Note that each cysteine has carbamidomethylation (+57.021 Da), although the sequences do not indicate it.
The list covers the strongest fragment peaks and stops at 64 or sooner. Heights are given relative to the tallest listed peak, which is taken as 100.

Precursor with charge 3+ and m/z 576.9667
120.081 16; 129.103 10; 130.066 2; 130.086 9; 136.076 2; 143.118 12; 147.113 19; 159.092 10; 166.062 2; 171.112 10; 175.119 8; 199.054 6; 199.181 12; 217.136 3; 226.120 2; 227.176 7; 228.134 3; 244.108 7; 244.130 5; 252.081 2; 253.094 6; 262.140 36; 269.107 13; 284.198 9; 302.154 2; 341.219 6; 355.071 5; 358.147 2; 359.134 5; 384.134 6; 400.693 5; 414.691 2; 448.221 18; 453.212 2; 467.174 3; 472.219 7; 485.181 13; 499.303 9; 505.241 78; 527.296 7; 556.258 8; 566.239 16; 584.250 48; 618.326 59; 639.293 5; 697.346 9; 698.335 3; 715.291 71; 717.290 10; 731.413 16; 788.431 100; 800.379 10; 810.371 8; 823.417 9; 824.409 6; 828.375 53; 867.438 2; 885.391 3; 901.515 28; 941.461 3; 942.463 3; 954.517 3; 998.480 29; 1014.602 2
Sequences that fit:
- MHDTVMLLGLLGWDK | 0.99
Modified residues: none
Calculated monoisotopic mass: 1727.8739 Da
Mass error: +2.5 ppm
Cleavages seen: 13 of 14
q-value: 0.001
From protein: 3,4-dihydroxyphenylacetate 2,3-dioxygenase (hpaD, A0A6L9JIJ2)
Precursor neutral mass: 1727.878 Da
Identified fragments: 147.113 (y(1)) | 262.140 (y(2)) | 448.221 (y(3)) | 505.241 (y(4)) | 618.326 (y(5)) | 731.413 (y(6)) | 788.431 (y(7)) | 901.515 (y(8)) | 1014.602 (y(9)) | 269.107 (b(2)) | 384.134 (b(3)) | 485.181 (b(4)) | 584.250 (b(5)) | 715.291 (b(6)) | 358.147 (b(6) 2+) | 828.375 (b(7)) | 414.691 (b(7) 2+) | 941.461 (b(8)) | 998.480 (b(9)) | 129.103 (y(1)-H2O) | 130.086 (y(1)-NH3) | 244.130 (y(2)-H2O) | 467.174 (b(4)-H2O) | 566.239 (b(5)-H2O) | 810.371 (b(7)-H2O) | 556.258 (a(5)) | 800.379 (a(7)) | 143.118 (internal-LG-CO) | 171.112 (internal-LG) | 199.181 (internal-LL-CO) | 227.176 (internal-LL) | 244.108 (internal-GW) | 253.094 (internal-HD) | 284.198 (internal-LLG) | 341.219 (internal-GLLG) | 359.134 (internal-GWD) | 453.212 (internal-HDTV) | 472.219 (internal-LGWD) | 159.092 (imm. W) | 942.463 (b(8) 13C)

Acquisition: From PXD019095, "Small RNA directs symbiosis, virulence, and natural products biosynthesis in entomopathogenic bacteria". Sampled organism(s): Photorhabdus laumondii. Peptides were generated by digestion with trypsin. Which instrument? Q Exactive.